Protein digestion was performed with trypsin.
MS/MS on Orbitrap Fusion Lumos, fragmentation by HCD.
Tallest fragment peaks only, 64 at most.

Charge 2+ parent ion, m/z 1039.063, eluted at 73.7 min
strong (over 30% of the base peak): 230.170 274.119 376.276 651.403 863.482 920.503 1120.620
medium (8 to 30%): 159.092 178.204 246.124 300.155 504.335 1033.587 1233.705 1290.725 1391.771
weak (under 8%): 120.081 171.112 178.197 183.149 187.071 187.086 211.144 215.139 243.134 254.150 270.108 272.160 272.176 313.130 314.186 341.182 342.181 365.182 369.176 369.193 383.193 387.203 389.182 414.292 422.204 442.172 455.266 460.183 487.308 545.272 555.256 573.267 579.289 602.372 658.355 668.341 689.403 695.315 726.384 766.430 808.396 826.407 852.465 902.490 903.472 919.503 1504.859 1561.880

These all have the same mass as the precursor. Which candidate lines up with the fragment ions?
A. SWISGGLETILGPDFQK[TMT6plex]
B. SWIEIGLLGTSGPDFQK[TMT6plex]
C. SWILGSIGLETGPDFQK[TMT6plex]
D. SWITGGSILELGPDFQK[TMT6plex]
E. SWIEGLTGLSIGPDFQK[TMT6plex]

Option E. b and y ions matched in the spectrum: 10 for A, 11 for B, 9 for C, 11 for D and 16 for E.

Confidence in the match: 99%
Interpreted peaks: [(120.08, "imm. F"), (159.09, "imm. W"), (171.11, "int(GL)"), (187.07, "int(EG)"), (215.14, "int(LT)"), (230.17, "whole tag"), (243.13, "int(IE)"), (246.12, "a(2)"), (254.15, "int(GLT-H2O)"), (270.11, "int(GPD)"), (272.16, "int(GLT)"), (274.12, "b(2)"), (300.16, "int(IEG)"), (369.19, "b(3)-H2O"), (376.28, "y(1)"), (383.19, "int(IGPD)"), (387.20, "b(3)"), (487.31, "y(2)-NH3"), (504.34, "y(2)"), (545.27, "a(5)"), (555.26, "b(5)-H2O"), (573.27, "b(5)"), (651.40, "y(3)"), (668.34, "b(6)-H2O"), (766.43, "y(4)"), (826.41, "b(8)-H2O"), (863.48, "y(5)"), (903.47, "y(6)-NH3"), (920.50, "y(6)"), (1033.59, "y(7)"), (1120.62, "y(8)"), (1233.71, "y(9)"), (1290.73, "y(10)"), (1391.77, "y(11)"), (1504.86, "y(12)"), (1561.88, "y(13)")]